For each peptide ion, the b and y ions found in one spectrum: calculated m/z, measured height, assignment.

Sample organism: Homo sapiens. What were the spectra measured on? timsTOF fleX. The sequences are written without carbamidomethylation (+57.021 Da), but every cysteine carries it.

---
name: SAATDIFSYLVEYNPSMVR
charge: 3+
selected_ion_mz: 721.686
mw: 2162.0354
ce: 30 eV
peaks:
  230.114: 61  # b3+
  274.187: 82  # y2+
  405.228: 68  # y3+
  446.188: 79  # b5+
  492.260: 59  # y4+
  498.234: 75  # y8++
  547.769: 100  # y9++
  559.272: 80  # b6+
  589.313: 82  # y5+
  604.311: 68  # y10++
  703.356: 90  # y6+
  706.341: 56  # b7+
  729.358: 71  # y12++
  793.373: 10  # b8+
  802.893: 91  # y13++
  866.419: 66  # y7+
  956.436: 37  # b9+
  995.461: 94  # y8+
  1069.520: 45  # b10+
  1094.530: 47  # y9+
  1168.589: 73  # b11+
  1207.614: 58  # y10+
  1297.631: 54  # b12+

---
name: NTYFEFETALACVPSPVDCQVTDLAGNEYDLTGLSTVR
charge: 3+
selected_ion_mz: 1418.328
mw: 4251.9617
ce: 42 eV
peaks:
  375.235: 92  # y3+
  462.267: 100  # y4+
  575.351: 31  # y5+
  632.373: 43  # y6+
  733.420: 57  # y7+
  846.504: 78  # y8+
  931.383: 42  # b7+
  961.531: 7  # y9+
  962.487: 58  # y18++
  1032.431: 31  # b8+
  1103.468: 34  # b9+
  1216.552: 20  # b10+
  1262.105: 45  # y23++
  1287.589: 17  # b11+
  1354.148: 39  # y25++
  1367.680: 25  # y12+
  1403.682: 76  # y26++
  1424.702: 18  # y13+
  1447.620: 45  # b12+
  1483.697: 45  # y27++
  1495.739: 25  # y14+
  1519.216: 51  # y28++
  1546.688: 20  # b13+

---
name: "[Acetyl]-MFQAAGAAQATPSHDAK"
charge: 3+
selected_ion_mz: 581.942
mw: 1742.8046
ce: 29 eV
peaks:
  449.185: 47  # b3+
  513.254: 100  # y10++
  520.222: 36  # b4+
  648.321: 99  # y14++
  654.321: 56  # y6+
  719.318: 23  # b7+
  755.368: 82  # y7+
  826.405: 14  # y8+
  1025.501: 41  # y10+
  1096.538: 35  # y11+

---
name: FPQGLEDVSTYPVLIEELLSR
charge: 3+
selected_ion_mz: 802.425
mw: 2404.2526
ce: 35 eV
peaks:
  262.151: 40  # y2+
  375.235: 40  # y3+
  430.248: 32  # y7++
  486.790: 34  # y8++
  488.319: 39  # y4+
  543.293: 13  # b5+
  584.850: 100  # y10++
  617.362: 24  # y5+
  666.382: 32  # y11++
  672.335: 49  # b6+
  746.404: 95  # y6+
  787.362: 52  # b7+
  859.488: 65  # y7+
  886.430: 27  # b8+
  972.572: 25  # y8+
  973.463: 34  # b9+
  988.533: 30  # y17++
  1017.044: 29  # y18++
  1071.641: 24  # y9+
  1074.510: 69  # b10+
  1129.599: 39  # y20++
  1168.694: 36  # y10+
  1237.573: 16  # b11+
  1331.757: 5  # y11+
  1334.626: 45  # b12+
  1433.695: 24  # b13+

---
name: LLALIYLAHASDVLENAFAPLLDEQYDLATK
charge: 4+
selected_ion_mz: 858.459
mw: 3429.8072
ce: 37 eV
peaks:
  319.198: 86  # y3+
  411.297: 45  # b4+
  598.296: 22  # y10++
  641.364: 100  # b12++
  687.444: 47  # b6+
  690.898: 88  # b13++
  703.364: 51  # y12++
  710.372: 92  # y6+
  738.883: 63  # y13++
  747.440: 63  # b14++
  838.430: 41  # y7+
  847.935: 8  # y15++
  868.983: 78  # b16++
  871.565: 45  # b8+
  904.501: 69  # b17++
  967.473: 46  # y8+
  1082.500: 46  # y9+
  1195.584: 39  # y10+
  1281.720: 30  # b12+
  1380.789: 32  # b13+
  1622.915: 10  # b15+

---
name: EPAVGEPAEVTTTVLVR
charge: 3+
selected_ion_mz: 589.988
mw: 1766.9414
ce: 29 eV
peaks:
  298.140: 84  # b3+
  387.271: 62  # y3+
  395.245: 55  # y7++
  397.208: 81  # b4+
  454.230: 42  # b5+
  486.340: 51  # y4+
  583.272: 38  # b6+
  587.388: 40  # y5+
  593.346: 46  # y11++
  657.867: 46  # y12++
  688.435: 79  # y6+
  751.362: 42  # b8+
  789.483: 89  # y7+
  880.405: 100  # b9+
  888.551: 26  # y8+
  979.473: 28  # b10+
  1017.594: 32  # y9+
  1282.616: 29  # b13+

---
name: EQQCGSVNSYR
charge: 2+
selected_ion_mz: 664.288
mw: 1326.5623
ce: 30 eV
peaks:
  258.108: 40  # b2+
  338.182: 45  # y2+
  386.167: 39  # b3+
  425.214: 79  # y3+
  539.257: 56  # y4+
  546.198: 41  # b4+
  638.326: 45  # y5+
  725.358: 39  # y6+
  782.379: 100  # y7+
  789.320: 31  # b7+
  903.362: 41  # b8+
  942.410: 65  # y8+
  1070.468: 22  # y9+

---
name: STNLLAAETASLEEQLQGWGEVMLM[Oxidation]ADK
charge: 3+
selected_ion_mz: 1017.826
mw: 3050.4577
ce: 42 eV
peaks:
  529.298: 100  # b5+
  593.296: 66  # y5+
  600.335: 57  # b6+
  671.372: 53  # b7+
  690.818: 82  # y12++
  724.337: 61  # y6+
  800.415: 90  # b8+
  823.405: 55  # y7+
  1009.469: 11  # y9+
  1262.091: 53  # y23++
  1380.629: 52  # y12+

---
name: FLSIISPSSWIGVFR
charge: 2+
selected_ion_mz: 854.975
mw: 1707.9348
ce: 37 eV
peaks:
  261.160: 42  # b2+
  322.187: 45  # y2+
  348.192: 35  # b3+
  421.256: 24  # y3+
  461.276: 72  # b4+
  478.277: 39  # y4+
  574.360: 100  # b5+
  591.361: 37  # y5+
  661.392: 39  # b6+
  777.441: 39  # y6+
  864.473: 7  # y7+
  951.505: 39  # y8+
  1048.557: 71  # y9+
  1118.588: 32  # b10+
  1135.589: 60  # y10+
  1231.672: 60  # b11+
  1248.674: 53  # y11+
  1288.694: 27  # b12+
  1361.758: 18  # y12+
  1448.790: 23  # y13+

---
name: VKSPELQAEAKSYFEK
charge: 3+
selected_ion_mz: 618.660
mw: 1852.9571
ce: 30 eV
peaks:
  228.171: 13  # b2+
  276.155: 20  # y2+
  315.203: 18  # b3+
  423.224: 18  # y3+
  527.282: 18  # b10++
  541.298: 4  # b5+
  600.798: 18  # y10++
  657.340: 18  # y11++
  673.319: 10  # y5+
  770.388: 45  # y13++
  782.441: 8  # b7+
  789.912: 10  # b14++
  801.414: 26  # y6+
  813.904: 100  # y14++
  853.478: 3  # b8+
  854.433: 32  # b15++
  872.451: 12  # y7+
  877.952: 26  # y15++
  1001.494: 14  # y8+
  1072.531: 26  # y9+
  1200.589: 12  # y10+

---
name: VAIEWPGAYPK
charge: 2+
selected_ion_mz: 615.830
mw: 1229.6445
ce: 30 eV
peaks:
  284.197: 25  # b3+
  407.229: 66  # y3+
  413.239: 100  # b4+
  535.287: 74  # y5+
  599.319: 86  # b5+
  632.340: 100  # y6+
  696.372: 29  # b6+
  818.420: 63  # y7+
  947.462: 80  # y8+
  987.493: 75  # b9+
  1060.546: 53  # y9+
  1084.546: 32  # b10+

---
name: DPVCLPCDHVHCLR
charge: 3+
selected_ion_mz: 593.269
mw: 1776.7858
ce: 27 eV
peaks:
  312.155: 25  # b3+
  411.214: 45  # y6++
  448.234: 52  # y3+
  468.727: 32  # y7++
  472.186: 5  # b4+
  547.723: 47  # b9++
  548.742: 46  # y8++
  585.270: 19  # b5+
  585.293: 37  # y4+
  597.258: 59  # b10++
  597.269: 100  # y9++
  653.811: 73  # y10++
  665.787: 25  # b11++
  684.361: 25  # y5+
  733.826: 34  # y11++
  783.360: 5  # y12++
  821.420: 11  # y6+
  831.887: 26  # y13++
  1193.508: 28  # b10+
  1193.530: 30  # y9+

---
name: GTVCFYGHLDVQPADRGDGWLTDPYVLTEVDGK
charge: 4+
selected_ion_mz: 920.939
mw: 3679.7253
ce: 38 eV
peaks:
  319.161: 62  # y3+
  418.175: 65  # b4+
  430.740: 57  # y8++
  547.272: 79  # y5+
  560.798: 100  # y10++
  575.753: 61  # b10++
  618.311: 57  # y11++
  625.287: 64  # b11++
  648.320: 83  # y6+
  668.835: 83  # y12++
  689.316: 95  # b12++
  728.307: 51  # b6+
  737.843: 82  # b13++
  761.404: 46  # y7+
  785.329: 54  # b7+
  860.472: 76  # y8+
  922.388: 71  # b8+
  994.950: 43  # b18++
  1023.460: 38  # b19++
  1023.536: 39  # y9+
  1035.472: 48  # b9+
  1104.034: 40  # y20++
  1116.500: 65  # b20++
  1120.589: 87  # y10+
  1152.561: 71  # y21++
  1173.042: 35  # b21++
  1216.590: 67  # y22++
  1223.566: 61  # b22++
  1235.615: 49  # y11+
  1249.567: 23  # b11+
  1281.079: 39  # b23++
  1336.663: 73  # y12+
  1377.626: 64  # b12+
  1411.137: 37  # b25++
  1460.672: 17  # b26++